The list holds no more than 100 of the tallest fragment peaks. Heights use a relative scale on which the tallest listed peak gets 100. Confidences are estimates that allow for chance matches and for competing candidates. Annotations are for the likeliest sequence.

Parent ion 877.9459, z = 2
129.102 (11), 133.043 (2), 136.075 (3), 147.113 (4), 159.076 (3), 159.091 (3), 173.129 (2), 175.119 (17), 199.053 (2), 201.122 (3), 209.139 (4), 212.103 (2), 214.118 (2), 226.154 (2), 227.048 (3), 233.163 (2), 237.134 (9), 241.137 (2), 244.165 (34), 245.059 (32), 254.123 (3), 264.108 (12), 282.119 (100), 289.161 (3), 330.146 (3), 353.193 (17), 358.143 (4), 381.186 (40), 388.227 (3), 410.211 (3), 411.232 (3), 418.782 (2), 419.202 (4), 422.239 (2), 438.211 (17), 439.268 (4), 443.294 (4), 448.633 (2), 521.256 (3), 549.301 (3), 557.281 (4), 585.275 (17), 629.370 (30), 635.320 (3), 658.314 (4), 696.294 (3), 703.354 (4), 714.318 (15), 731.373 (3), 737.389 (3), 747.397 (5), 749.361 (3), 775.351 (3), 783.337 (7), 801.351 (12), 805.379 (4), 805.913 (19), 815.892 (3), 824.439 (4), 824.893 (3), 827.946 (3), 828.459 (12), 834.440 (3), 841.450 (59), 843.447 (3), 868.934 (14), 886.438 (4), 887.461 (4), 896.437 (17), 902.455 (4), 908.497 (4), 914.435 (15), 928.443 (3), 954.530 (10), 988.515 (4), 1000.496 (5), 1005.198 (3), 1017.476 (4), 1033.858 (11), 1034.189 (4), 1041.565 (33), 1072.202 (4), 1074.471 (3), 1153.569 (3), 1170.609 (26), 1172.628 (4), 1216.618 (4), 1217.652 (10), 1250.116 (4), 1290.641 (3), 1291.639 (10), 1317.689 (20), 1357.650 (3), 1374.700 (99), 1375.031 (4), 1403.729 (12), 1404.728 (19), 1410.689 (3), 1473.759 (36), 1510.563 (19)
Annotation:
175.119: y1
289.161: y2
388.227: y3
629.370: y5
841.450: y7
954.530: y8
1041.565: y9
1170.609: y10
1317.689: y11
1374.700: y12
1473.759: y13
737.389: y13(2+)
805.913: y14(2+)
282.119: b3
381.186: b4
438.211: b5
585.275: b6
714.318: b7
801.351: b8
914.435: b9
1153.569: y10-17
264.108: b3-18
783.337: b8-18
254.123: a3
353.193: a4
410.211: a5
557.281: a6
886.438: a9
868.934: p-18(2+)
173.129: int. SL-28
201.122: int. SL
209.139: int. HV-28
214.118: int. VN
237.134: int. HV
Shortlist:
1. SGHVGFESLPDQLVNR, confident
Modified residues: none; Molecular formula: C76H119N23O25; Matched intensity: 64%; Cleavages seen: 12 of 15; Source protein: Septin-10 (SEPTIN10, Q9P0V9); Residues: 44-59; Taxon: Homo sapiens; Residues the ladder does not order: S1-G2, P10-D11, Q12-L13

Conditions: Source organism: Homo sapiens. The sample: run type: fraction series; strain: Hep3B; material: cells; health: hepatocellular carcinoma; method: Q Exactive, data-dependent LC-MS/MS; fraction: fraction 7. The fragments were produced by HCD.